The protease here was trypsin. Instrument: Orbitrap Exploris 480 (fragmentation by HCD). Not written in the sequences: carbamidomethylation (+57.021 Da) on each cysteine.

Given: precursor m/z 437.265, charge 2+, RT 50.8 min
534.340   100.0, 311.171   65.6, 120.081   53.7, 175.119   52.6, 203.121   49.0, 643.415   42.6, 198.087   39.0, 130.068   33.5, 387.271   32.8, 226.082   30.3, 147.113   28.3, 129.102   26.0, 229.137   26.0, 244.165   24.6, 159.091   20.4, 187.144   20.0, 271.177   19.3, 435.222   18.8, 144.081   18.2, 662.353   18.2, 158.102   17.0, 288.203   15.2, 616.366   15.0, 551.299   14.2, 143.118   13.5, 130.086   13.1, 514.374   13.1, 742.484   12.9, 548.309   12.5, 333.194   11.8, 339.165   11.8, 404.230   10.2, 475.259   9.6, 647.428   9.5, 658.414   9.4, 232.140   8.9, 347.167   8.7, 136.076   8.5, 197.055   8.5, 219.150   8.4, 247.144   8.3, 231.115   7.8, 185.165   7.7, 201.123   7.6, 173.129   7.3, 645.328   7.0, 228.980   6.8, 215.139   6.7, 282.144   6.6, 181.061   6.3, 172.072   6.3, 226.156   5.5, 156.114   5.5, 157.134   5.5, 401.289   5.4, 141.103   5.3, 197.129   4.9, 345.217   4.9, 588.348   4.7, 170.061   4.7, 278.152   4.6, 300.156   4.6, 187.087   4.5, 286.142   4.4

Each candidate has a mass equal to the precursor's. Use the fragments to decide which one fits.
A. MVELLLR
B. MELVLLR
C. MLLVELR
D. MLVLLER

A, sequence MVELLLR.

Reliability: confident, 99%
What each peak is:
| m/z | ion |
|---|---|
| 175.119 | y1 |
| 203.121 | a2 |
| 643.415 | y5 |
| 271.177 | y2-17 |
| 288.203 | y2 |
| 514.374 | y4 |
| 742.484 | y6 |
| 231.115 | b2 |
| 401.289 | y3 |